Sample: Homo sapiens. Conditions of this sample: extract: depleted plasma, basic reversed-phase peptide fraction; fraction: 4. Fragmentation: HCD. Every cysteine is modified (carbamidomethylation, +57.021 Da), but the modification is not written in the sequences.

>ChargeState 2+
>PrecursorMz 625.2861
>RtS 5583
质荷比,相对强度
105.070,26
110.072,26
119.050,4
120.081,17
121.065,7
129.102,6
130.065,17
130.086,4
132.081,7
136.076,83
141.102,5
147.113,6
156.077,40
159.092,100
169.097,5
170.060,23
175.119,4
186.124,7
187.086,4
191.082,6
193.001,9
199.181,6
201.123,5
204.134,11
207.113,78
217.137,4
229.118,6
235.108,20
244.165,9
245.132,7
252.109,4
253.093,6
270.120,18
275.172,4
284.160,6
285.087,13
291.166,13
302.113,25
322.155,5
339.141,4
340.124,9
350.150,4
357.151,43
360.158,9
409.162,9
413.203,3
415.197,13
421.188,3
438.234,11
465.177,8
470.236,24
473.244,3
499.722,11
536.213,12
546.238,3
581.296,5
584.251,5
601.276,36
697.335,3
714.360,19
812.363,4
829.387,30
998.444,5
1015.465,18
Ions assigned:
  156.08 y1 +H
  270.12 y2 +N
  357.15 y3 +S
  470.24 y4 +I
  601.28 y5 +M
  714.36 y6 +I
  829.39 y7 +D
  415.20 y7²⁺
  1015.47 y8 +W
  235.11 b2 +AY
  421.19 b3 +W
  536.21 b4 +D
  252.11 y2-H2O
  253.09 y2-NH3
  339.14 y3-H2O
  340.12 y3-NH3
  584.25 y5-NH3
  697.34 y6-NH3
  812.36 y7-NH3
  998.44 y8-NH3
  499.72 y8-NH3²⁺
  207.11 a2
  201.12 int. IS
  217.14 int. IM-CO
  229.12 int. DI
  245.13 int. IM
  302.11 int. WD
  322.16 int. YW-CO
  350.15 int. YW
  360.16 int. DIM
  465.18 int. YWD
  473.24 int. DIMI
  546.24 int. WDIM
  110.07 Imm-H
  136.08 Imm-Y
  159.09 Imm-W
ID: AYWDIMISNH
Probability correct: 99%
Formula: C57H80N14O16S
Theoretical neutral mass: 1248.5597 Da
Error: -1.7 ppm
Intensity explained: 74%
Cleavages seen: 8 of 9
Order taken from the database: A1-Y2